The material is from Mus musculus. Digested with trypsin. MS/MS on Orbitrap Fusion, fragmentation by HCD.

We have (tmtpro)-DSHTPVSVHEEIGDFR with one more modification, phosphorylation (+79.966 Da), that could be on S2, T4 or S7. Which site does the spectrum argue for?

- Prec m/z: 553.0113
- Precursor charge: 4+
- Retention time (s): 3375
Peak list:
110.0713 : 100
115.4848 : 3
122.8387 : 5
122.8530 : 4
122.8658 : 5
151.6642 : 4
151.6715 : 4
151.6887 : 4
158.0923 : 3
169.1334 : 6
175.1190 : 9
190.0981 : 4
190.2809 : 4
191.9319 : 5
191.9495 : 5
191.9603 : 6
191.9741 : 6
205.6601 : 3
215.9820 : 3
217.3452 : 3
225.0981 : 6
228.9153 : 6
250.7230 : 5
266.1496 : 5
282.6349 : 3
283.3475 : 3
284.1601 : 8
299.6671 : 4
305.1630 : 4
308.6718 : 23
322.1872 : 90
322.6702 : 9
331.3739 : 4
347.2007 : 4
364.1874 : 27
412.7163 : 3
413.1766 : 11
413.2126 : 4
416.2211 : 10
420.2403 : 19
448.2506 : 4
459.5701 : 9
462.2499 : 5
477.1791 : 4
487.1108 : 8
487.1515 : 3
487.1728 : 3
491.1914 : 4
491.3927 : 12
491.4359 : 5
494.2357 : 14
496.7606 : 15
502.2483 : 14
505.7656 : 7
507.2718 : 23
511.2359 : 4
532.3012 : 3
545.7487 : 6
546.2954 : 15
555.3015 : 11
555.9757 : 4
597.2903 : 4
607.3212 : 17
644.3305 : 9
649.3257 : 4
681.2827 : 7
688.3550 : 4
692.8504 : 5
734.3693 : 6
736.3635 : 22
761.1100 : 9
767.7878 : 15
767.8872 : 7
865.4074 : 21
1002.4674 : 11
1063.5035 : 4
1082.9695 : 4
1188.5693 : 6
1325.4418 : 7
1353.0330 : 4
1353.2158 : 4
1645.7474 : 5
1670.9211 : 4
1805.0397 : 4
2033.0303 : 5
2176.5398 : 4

With the modification on T4 there is a fit to b3++ at 322.6702 and b2 at 507.2718; with it on S2 there is not. The assignment to T4 agrees with b4++ at 413.1766, y12++ at 692.8504 and y10 at 1188.5693, while the assignment to S7 does not. The modification sits at T4, so the peptide is (tmtpro)-DSHT(ph)PVSVHEEIGDFR.

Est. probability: 99%
Ion assignments:
mz,ion
110.0713,imm(H)
158.0923,y1-NH3
175.1190,y1
225.0981,internal SH
266.1496,internal PVS-H2O
284.1601,internal PVS
305.1630,y2-NH3
322.1872,y2
322.6702,b3++
364.1874,b4-H3PO4++
412.7163,b5-H3PO4++
413.1766,b4++
420.2403,b1
462.2499,b6-H3PO4++
494.2357,y4
505.7656,b7-H3PO4++
507.2718,b2
511.2359,b6++
545.7487,b7-H2O++
555.3015,b8-H3PO4++
607.3212,y5
644.3305,b3
649.3257,internal PVSVHE
688.3550,b10-H3PO4++
692.8504,y12++
734.3693,y13-H3PO4++
736.3635,y6
865.4074,y7
1002.4674,y8
1188.5693,y10